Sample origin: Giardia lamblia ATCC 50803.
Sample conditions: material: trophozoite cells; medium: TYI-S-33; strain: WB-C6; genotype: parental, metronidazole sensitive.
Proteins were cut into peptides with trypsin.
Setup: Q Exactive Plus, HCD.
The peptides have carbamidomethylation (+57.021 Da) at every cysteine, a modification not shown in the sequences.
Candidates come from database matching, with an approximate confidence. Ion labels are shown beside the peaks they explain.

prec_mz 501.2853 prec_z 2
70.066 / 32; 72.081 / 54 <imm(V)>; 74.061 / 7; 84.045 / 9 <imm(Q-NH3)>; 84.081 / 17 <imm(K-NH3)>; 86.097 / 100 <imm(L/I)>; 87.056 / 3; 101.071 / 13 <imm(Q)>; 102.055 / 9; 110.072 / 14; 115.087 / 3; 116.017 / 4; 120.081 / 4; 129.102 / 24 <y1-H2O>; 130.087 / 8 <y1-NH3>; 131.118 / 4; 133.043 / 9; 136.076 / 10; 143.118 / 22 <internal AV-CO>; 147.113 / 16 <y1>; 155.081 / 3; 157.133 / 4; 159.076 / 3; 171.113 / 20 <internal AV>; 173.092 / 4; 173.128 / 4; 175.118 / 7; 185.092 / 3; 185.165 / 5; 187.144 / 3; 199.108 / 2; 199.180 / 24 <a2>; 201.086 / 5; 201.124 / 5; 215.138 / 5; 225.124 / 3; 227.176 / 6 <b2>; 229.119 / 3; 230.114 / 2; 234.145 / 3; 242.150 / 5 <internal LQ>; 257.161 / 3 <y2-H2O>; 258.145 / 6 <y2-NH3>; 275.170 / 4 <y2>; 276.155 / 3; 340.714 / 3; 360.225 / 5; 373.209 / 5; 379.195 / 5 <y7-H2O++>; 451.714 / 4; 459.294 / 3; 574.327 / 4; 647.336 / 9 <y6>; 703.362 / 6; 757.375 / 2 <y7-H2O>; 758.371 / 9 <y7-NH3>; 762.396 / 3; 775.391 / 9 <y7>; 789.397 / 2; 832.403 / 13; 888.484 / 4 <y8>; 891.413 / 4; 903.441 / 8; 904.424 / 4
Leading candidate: ILQSDAVQK (prob. 99%)
Modified residues: none; Calculated mass: 1000.5553 Da; Mass error: +0.7 ppm; Backbone bonds with an ion: 5 of 8; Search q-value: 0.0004; Source protein: Large ribosomal subunit protein uL4 (GL50803_0017547, A8B7H8); Protein's organism: Giardia intestinalis; Measured neutral mass: 1000.556 Da; Stretches of unproven order: S4-V7